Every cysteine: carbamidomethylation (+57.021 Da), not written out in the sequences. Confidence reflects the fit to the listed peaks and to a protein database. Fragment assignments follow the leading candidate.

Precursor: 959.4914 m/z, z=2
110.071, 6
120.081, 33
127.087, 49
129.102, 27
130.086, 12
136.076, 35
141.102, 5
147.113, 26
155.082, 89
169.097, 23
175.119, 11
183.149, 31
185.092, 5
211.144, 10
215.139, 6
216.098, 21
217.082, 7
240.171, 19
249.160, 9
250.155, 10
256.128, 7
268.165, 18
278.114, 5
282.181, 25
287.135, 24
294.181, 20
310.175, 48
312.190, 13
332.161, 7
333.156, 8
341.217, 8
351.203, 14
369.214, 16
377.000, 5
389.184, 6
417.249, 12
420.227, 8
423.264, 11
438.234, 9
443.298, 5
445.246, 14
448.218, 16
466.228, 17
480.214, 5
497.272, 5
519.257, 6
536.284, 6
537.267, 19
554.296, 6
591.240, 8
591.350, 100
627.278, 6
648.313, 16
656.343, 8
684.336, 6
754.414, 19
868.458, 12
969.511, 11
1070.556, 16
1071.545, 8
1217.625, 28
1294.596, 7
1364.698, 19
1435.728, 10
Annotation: 120.081 [imm. F], 127.087 [a2], 129.102 [y1-H2O], 130.086 [y1-NH3], 136.076 [imm. Y], 141.102 [internal PA-CO], 147.113 [y1], 155.082 [b2], 169.097 [internal PA], 183.149 [internal PI-CO], 211.144 [internal PI], 215.139 [internal IT], 216.098 [internal TN], 240.171 [a3], 250.155 [b3-H2O], 268.165 [b3], 278.114 [internal NY], 282.181 [internal PAI], 287.135 [internal TNA], 294.181 [internal PIT-H2O], 310.175 [y2], 312.190 [internal PIT], 332.161 [internal YPA], 333.156 [internal NAF], 341.217 [a4], 351.203 [b4-H2O], 369.214 [b4], 423.264 [y3], 445.246 [internal YPAI], 466.228 [b5-NH3], 497.272 [internal PITNA], 536.284 [b6-H2O], 537.267 [b6-NH3], 554.296 [b6], 591.350 [y5], 684.336 [b7-NH3], 754.414 [y6], 868.458 [y7], 969.511 [y8], 1070.556 [y9], 1217.625 [y10], 1364.698 [y11], 1435.728 [y12]
Proposed peptide: GPITNAFFTTNYPAIYK
Confidence in the match: 99%
Other candidates: none in contention
Modifications: none
Molecular formula: C92H132N20O25
Theoretical neutral mass: 1916.9672 Da
Mass error: +0.5 ppm
Cleavages seen: 14 of 16
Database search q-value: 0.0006
Neutral mass: 1916.968 Da
Order not shown by the fragments: G1-P2, P13-A14

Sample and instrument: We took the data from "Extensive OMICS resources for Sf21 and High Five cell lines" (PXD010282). Organisms in this study: Spodoptera frugiperda and Trichoplusia ni. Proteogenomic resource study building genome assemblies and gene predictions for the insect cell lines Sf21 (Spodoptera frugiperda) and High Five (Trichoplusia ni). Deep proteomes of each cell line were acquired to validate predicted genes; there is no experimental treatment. Experimental condition: strain: Sf21; material: cells; extract: tryptic peptides, high pH reversed-phase prefractionated; method: MaxQuant Andromeda peak list, HCD FTMS. Protease used: trypsin. Multiply charged fragments may be listed at their singly charged m/z, since the data were charge-deconvoluted.